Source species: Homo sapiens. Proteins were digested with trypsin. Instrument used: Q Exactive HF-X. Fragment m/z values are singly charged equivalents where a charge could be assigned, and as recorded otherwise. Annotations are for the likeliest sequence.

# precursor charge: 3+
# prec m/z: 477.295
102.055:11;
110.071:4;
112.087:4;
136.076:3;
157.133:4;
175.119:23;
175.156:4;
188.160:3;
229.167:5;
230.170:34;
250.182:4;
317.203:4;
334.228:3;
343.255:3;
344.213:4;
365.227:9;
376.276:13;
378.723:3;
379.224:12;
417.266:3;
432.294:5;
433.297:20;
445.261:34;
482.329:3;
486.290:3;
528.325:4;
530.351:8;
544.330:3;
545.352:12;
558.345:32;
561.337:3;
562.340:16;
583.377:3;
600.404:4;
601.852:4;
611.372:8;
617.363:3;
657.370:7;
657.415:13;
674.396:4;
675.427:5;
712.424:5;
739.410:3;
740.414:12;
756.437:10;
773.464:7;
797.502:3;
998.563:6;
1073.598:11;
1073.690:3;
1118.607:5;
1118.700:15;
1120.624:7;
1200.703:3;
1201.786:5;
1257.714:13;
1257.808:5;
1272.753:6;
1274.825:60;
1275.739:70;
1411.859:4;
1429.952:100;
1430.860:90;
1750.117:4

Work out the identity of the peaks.
175.119 is y1; 545.352 is y4; 674.396 is y5; 773.464 is y6; 317.203 is b1; 445.261 is b2; 558.345 is b3; 657.415 is b4; 528.325 is y4-NH3; 657.370 is y5-NH3; 756.437 is y6-NH3; 378.723 is y6-NH3²⁺; 417.266 is a2; 530.351 is a3; 102.055 is immonium E; 112.087 is immonium R-NH3; 230.170 is tag ion

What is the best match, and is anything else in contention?
- (tmt)-SQLVVETIRR [99%]

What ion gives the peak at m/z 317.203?
What appears at m/z 317.203 is b1, namely the first residue (S), charge 1+.

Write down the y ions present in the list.
y1, y4, y5 and y6.

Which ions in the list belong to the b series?
b1, b2, b3 and b4.

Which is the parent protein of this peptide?
Histone H1.10 (H1-10, Q92522), residues 49 to 58.